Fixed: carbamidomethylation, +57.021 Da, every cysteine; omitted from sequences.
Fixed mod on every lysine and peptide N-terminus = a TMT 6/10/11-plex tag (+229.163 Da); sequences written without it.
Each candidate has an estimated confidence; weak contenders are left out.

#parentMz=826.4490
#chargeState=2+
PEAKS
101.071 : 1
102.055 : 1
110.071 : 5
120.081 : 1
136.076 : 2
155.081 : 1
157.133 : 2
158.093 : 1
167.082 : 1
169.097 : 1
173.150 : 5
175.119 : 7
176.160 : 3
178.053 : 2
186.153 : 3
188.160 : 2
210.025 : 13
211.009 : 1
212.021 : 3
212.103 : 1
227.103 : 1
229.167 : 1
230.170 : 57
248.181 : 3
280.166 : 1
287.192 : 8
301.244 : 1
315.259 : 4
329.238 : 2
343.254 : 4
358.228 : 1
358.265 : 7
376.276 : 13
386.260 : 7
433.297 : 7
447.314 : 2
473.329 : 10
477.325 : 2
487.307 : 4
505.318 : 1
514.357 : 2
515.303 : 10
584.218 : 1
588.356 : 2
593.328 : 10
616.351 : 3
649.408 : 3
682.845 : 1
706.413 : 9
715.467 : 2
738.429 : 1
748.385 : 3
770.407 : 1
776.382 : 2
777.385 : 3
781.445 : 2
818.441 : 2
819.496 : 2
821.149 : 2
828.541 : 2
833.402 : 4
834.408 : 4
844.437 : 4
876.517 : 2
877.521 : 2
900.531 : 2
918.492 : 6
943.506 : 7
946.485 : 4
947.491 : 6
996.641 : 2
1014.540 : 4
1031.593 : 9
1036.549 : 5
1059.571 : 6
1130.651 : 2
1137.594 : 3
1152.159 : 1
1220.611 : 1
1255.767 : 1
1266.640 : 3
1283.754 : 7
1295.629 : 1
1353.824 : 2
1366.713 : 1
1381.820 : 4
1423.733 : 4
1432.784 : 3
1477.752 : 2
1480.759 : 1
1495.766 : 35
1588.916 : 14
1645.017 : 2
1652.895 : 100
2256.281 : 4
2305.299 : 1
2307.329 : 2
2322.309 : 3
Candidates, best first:
1. GVETCGILCGK 0.99
Mods: only the fixed ones; Monoisotopic mass: 1650.8839 Da; Backbone bonds with an ion: 10 of 10; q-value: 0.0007; Species: Homo sapiens
Labelled peaks:
y1 +K 376.28
y2 +G 433.30
y3 +C 593.33
y4 +L 706.41
y5 +I 819.50
y6 +G 876.52
y7 +C 1036.55
y8 +T 1137.59
y9 +E 1266.64
b1 +G 287.19
b2 +V 386.26
b3 +E 515.30
b4 +T 616.35
b5 +C 776.38
b6 +G 833.40
b7 +I 946.49
b8 +L 1059.57
a2 358.27
a3 487.31
a4 588.36
a5 748.39
a7 918.49
E immonium 102.06
intact tag 230.17
b6 13C 834.41
y6 13C 877.52

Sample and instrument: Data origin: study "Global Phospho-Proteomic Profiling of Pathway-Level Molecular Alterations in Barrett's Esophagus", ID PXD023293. This sample is of Homo sapiens origin. Sample details: material: esophageal biopsy; multiplexed: Barrett's esophagus, paired adjacent normal and non-Barrett's control biopsies. Proteins were digested with trypsin. Instrument | Q Exactive HF-X. Fragment m/z values are singly charged equivalents where a charge could be assigned, and as recorded otherwise.